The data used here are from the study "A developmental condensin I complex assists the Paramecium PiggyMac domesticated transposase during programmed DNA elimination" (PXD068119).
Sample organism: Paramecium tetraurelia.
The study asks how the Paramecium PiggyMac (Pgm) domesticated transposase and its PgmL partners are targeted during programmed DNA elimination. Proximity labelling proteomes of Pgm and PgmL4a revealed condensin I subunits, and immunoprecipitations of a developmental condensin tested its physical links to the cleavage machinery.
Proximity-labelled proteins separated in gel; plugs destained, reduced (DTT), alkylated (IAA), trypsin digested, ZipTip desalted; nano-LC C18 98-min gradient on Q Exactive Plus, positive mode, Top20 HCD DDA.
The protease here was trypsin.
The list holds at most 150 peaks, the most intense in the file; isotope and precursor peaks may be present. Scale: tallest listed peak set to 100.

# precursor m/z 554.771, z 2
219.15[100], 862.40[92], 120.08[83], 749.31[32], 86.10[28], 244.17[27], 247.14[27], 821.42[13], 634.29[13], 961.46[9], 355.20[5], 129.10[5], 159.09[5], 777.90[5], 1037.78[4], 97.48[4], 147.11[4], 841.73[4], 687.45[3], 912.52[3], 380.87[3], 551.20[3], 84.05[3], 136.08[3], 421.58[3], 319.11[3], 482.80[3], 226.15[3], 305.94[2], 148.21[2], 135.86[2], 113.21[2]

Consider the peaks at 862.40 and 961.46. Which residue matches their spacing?
The two peaks differ by 99.06; this matches valine (V), residue mass 99.07.

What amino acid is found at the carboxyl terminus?
Lysine, symbol K.

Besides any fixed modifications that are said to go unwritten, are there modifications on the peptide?
Yes. Modification entry: carbamidomethylation on C5.

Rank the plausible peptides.
FVIDC[Carbamidomethyl]TEPK
Confidence: high

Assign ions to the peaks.
immonium E-18 84.05 | immonium L/I 86.10 | immonium F 120.08 | y1-18 129.10 | y1 147.11 | a2 219.15 | y2-18 226.15 | y2 244.17 | b2 247.14 | y3-18 355.20 | y5 634.29 | y6 749.31 | y7 862.40 | y8 961.46

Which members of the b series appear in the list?
b2.

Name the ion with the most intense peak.
The peak at m/z 219.15 belongs to a2, i.e. the first 2 residues (FV), charge 1+, minus CO.

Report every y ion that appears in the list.
y1, y2, y5, y6, y7 and y8.